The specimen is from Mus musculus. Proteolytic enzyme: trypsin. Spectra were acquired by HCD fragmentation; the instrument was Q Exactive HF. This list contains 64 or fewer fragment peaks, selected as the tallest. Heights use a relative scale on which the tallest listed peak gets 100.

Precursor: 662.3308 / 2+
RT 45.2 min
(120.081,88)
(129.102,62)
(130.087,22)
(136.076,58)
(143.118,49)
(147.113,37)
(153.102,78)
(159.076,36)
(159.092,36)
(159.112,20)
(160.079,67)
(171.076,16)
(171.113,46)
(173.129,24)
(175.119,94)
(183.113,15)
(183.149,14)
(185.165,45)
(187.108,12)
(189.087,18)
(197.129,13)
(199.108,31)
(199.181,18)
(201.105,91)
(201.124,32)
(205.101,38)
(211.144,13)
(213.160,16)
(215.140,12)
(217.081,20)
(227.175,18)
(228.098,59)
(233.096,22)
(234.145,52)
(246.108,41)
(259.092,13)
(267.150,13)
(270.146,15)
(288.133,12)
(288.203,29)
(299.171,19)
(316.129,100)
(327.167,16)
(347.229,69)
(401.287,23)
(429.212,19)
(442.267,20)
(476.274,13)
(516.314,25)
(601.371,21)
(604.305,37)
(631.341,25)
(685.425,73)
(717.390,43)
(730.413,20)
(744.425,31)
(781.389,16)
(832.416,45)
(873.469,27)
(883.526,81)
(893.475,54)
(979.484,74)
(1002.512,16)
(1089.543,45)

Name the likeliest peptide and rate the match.
TGSVFDISNLDR
Probability correct: 0.99

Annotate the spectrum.
  175.119 y1
  604.305 y5
  717.390 y6
  832.416 y7
  979.484 y8
  159.076 b2
  246.108 b3
  228.098 b3-H2O
  327.167 b4-H2O
  120.081 immonium F

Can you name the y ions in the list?
y1, y5, y6, y7 and y8.